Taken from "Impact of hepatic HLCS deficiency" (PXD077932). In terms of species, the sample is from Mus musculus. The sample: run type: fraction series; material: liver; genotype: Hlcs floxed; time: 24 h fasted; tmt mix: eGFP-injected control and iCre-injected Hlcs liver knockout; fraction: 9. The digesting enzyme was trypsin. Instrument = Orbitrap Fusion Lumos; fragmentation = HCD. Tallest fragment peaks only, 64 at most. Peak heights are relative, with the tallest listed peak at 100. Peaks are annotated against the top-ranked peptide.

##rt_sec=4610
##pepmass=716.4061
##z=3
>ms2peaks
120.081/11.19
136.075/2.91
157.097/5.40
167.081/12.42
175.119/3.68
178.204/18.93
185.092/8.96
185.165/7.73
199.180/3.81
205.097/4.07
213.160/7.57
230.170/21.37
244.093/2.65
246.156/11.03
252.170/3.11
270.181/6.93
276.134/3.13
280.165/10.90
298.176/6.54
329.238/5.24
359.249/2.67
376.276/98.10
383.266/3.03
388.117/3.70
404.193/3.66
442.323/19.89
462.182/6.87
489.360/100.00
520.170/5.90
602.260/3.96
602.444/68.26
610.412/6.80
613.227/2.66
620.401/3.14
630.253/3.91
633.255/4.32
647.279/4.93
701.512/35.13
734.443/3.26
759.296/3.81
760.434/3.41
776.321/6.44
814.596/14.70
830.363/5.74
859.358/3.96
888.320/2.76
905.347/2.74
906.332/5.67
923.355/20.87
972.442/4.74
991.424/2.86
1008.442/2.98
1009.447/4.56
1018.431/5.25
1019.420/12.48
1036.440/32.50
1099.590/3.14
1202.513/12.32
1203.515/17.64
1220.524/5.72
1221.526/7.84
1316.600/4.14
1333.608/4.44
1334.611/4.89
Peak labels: y(1) at 376.276, y(2) at 489.360, y(3) at 602.444, y(4) at 701.512, y(5) at 814.596, b(2) at 205.097, b(3) at 276.134, b(4) at 404.193, b(6) at 647.279, b(7) at 776.321, b(8) at 923.355, b(9) at 1036.440, b(11) at 1220.524, b(12) at 1333.608, y(1)-NH3 at 359.249, b(6)-NH3 at 630.253, b(7)-NH3 at 759.296, b(8)-CH4SO at 859.358, b(8)-H2O at 905.347, b(8)-NH3 at 906.332, b(9)-CH4SO at 972.442, b(9)-H2O at 1018.431, b(9)-NH3 at 1019.420, b(11)-H2O at 1202.513, a(9) at 1008.442, internal-PS-CO at 157.097, internal-PS-H2O at 167.081, internal-PS at 185.092, internal-LV-CO at 185.165, internal-LV at 213.160, internal-NE at 244.093, internal-LPS-H2O at 280.165, internal-LPS at 298.176, internal-NEEM[+15.9949] at 520.170, imm(F) at 120.081, tag ion at 230.170, b(11)-H2O M+1 at 1203.515, b(11) M+1 at 1221.526, b(12) M+1 at 1334.611
What it could be: {"FGAQNEEM[+15.9949]LPSILVLLK[+229.1629]": "99%"}
Molecular formula: C95[13C]4H164N21[15N]O28S; Calculated mass: 2146.1911 Da; Bond coverage: 13 of 16; Species: Mus musculus; Order not fixed by the main ion series: F1-G2, N5-E6, P10-S11